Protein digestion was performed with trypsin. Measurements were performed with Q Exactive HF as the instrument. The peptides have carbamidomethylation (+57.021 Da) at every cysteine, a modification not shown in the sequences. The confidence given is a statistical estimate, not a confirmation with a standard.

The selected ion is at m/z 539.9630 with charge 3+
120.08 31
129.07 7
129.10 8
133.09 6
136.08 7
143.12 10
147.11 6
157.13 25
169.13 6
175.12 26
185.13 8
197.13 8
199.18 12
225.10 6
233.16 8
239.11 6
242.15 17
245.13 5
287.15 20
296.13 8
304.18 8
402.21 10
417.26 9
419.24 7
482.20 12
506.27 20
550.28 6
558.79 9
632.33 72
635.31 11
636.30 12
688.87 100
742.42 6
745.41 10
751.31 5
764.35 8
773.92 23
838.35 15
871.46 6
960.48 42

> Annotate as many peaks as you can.
ion	m/z
y1	175.12
y3	419.24
y4	506.27
y5	635.31
y6	764.35
y8	960.48
y9^2+	558.79
y10^2+	632.33
y11^2+	688.87
y12^2+	745.41
y13^2+	773.92
b2	129.07
b3	242.15
y2-H2O	304.18
y3-NH3	402.21
y4-NH3^2+	245.13
y9-NH3^2+	550.28
int PV-CO	169.13
int PV	197.13
int IFR	417.26
immonium F	120.08

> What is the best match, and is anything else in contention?
AGIIFRPVEESPFR - firm

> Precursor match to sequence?
Since the calculated m/z is 539.9631, the error works out to -0.2 ppm.

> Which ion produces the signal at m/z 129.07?
The peak at m/z 129.07 belongs to b2, i.e. the first 2 residues (AG), charge 1+.

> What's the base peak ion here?
m/z 688.87 is due to y11^2+, that is, the last 11 residues (IFRPVEESPFR), charge 2+.